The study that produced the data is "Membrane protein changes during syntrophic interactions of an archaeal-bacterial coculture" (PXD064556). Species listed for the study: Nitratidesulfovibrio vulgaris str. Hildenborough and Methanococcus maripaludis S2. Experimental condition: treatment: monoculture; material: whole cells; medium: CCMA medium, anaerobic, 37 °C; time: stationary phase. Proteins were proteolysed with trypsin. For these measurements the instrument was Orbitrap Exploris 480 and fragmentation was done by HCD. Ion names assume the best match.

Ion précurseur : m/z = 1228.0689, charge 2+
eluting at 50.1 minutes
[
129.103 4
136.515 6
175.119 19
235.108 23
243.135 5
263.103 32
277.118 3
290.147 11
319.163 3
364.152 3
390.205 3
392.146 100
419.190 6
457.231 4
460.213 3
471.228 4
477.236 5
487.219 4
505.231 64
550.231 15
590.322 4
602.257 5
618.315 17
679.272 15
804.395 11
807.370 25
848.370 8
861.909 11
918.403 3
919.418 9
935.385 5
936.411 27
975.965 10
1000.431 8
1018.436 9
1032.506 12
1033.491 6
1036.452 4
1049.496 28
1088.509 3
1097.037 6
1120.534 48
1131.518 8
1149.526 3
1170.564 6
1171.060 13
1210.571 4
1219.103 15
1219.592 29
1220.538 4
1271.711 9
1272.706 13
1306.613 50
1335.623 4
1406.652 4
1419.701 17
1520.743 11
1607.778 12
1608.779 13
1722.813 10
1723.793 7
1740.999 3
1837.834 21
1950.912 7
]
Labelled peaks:
- y1+ +R, 175.12
- y2+ +D, 290.15
- y3+ +E, 419.19
- y4+ +M, 550.23
- y5+ +E, 679.27
- y6+ +K, 807.37
- y7+ +E, 936.41
- y8+ +L, 1049.50
- y9+ +A, 1120.53
- y10+ +W, 1306.61
- y11+ +L, 1419.70
- y12+ +T, 1520.74
- y13+ +S, 1607.78
- y13++, 804.40
- y14+ +D, 1722.81
- y14++, 861.91
- y15+ +D, 1837.83
- y15++, 919.42
- y16+ +I, 1950.91
- y16++, 975.97
- y17++ +L, 1032.51
- y19++ +FE, 1170.56
- b2+ +DF, 263.10
- b3+ +E, 392.15
- b4+ +L, 505.23
- b5+ +I, 618.32
- b7+ +DD, 848.37
- b9+ +ST, 1036.45
- b10+ +L, 1149.53
- b11+ +W, 1335.62
- b12+ +A, 1406.65
- y7-H2O+, 918.40
- y18-NH3++, 1088.51
- b4-H2O+, 487.22
- b9-H2O+, 1018.44
- b10-H2O+, 1131.52
- a2+, 235.11
- a3+, 364.15
- a4+, 477.24
- a5+, 590.32
- int(EL), 243.14
- int(FE), 277.12
- int(FEL), 390.21
- int(LIDD), 457.23
- y19++ 13C, 1171.06
- y13+ 13C, 1608.78
Suggested sequence: DFELIDDSTLWALEKEMEDR
Reliability: 0.99
Modifications: none
Calculated mass: 2454.1261 Da
Precursor error: -1.1 ppm
Explained intensity: 84%
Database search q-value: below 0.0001
Source protein: A-type ATP synthase subunit E (atpE, Q6LYF0)
Protein positions: 130-149
Organism: Methanococcus maripaludis
Precursor neutral mass: 2454.123 Da
Order taken from the database: none